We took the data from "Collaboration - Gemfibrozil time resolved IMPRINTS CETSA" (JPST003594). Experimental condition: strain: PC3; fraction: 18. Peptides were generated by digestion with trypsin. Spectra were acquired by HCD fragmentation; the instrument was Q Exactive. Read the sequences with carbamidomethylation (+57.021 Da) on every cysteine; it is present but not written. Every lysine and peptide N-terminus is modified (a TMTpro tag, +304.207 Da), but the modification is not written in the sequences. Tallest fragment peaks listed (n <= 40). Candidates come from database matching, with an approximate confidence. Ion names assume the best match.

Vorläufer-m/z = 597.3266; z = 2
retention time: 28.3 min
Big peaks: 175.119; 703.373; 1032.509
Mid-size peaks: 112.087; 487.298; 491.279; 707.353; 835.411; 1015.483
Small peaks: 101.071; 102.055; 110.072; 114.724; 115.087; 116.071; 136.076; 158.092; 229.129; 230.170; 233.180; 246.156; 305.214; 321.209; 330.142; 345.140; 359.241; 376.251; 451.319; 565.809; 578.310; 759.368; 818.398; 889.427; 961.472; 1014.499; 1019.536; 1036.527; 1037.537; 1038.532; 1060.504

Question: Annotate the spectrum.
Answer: 101.07 imm Q, 102.06 imm E, 112.09 imm R-NH3, 158.09 y1-NH3, 175.12 y1, 229.13 y2-NH3, 246.16 y2, 305.21 whole tag, 345.14 internal-SEQ, 359.24 y3, 376.25 b1, 487.30 y4, 491.28 b2, 578.31 b3, 703.37 y6, 707.35 b4, 818.40 y7, 835.41 b5, 1019.54 b7

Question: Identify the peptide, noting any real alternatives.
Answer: ADSEQLAR
Match probability: 99%
Competing matches: n/a

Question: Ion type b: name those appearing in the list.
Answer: b1, b2, b3, b4, b5 and b7.

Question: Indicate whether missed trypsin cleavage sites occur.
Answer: Missed cleavages: none.

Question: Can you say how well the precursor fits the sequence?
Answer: Expected m/z 597.3259; deviation +1.2 ppm.